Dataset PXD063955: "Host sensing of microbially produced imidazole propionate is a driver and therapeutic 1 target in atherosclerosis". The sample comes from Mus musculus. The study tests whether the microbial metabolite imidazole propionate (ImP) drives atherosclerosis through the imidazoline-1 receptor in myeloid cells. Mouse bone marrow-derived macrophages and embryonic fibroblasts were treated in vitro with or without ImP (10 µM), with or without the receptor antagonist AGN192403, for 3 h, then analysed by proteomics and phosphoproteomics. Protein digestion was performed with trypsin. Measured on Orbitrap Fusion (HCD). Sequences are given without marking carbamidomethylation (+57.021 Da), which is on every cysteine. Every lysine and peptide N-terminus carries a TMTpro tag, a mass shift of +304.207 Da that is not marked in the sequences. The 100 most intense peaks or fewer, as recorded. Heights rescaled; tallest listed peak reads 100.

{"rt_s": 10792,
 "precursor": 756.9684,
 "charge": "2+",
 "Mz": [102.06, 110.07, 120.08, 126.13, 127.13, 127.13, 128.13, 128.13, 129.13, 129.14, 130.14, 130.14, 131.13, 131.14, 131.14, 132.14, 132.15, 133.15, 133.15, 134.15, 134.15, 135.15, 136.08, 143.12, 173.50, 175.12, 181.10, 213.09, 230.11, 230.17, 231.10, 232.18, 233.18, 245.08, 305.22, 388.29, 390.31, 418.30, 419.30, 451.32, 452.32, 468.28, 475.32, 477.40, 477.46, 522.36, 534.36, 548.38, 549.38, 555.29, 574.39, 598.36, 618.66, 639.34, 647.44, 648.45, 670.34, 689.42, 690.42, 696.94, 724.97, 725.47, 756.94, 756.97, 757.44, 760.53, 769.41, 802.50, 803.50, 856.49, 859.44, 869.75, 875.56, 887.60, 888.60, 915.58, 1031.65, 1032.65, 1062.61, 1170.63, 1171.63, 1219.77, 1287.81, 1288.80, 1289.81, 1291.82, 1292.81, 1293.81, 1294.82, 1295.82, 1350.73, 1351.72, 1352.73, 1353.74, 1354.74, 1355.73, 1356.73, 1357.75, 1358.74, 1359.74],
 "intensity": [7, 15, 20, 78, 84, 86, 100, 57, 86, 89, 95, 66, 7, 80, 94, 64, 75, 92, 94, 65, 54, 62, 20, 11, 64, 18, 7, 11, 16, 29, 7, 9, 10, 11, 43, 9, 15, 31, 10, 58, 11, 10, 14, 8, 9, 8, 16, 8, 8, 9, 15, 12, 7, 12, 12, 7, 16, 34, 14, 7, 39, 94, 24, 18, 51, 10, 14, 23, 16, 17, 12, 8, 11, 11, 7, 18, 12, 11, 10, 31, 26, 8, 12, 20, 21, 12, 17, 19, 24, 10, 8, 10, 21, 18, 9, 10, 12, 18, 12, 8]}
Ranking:
* IGVDLIM(+15.99)K [firm, 99%]
Mass error: -1.3 ppm
Explained intensity: 68%
Cleavages seen: 7 of 7
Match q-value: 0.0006
Organism: Mus musculus
Observed mass: 1511.922 Da
Order not shown by the fragments: none
Assigned peaks:
tag reporter 126.13
tag reporter 127.13
tag reporter 127.13
tag reporter 128.13
tag reporter 128.13
tag reporter 129.13
tag reporter 129.14
tag reporter 130.14
tag reporter 130.14
tag reporter 131.13
tag reporter 131.14
tag reporter 131.14
tag reporter 132.14
tag reporter 132.15
tag reporter 133.15
tag reporter 133.15
tag reporter 134.15
tag reporter 134.15
tag reporter 135.15
tag ion 305.22
a1 390.31
b1 418.30
b1 iso1 419.30
y1 451.32
y1 iso1 452.32
b2 475.32
y2-CH4SO 534.36
b3 574.39
y2 598.36
y3-CH4SO 647.44
y3-CH4SO iso1 648.45
b4 689.42
b4 iso1 690.42
precursor-CH4SO²⁺ 724.97
precursor²⁺ 756.97
y4-CH4SO 760.53
b5 802.50
b5 iso1 803.50
y5-CH4SO 875.56
a6 887.60
a6 iso1 888.60
b6 915.58
y7-CH4SO 1031.65
y7-CH4SO iso1 1032.65
b7 1062.61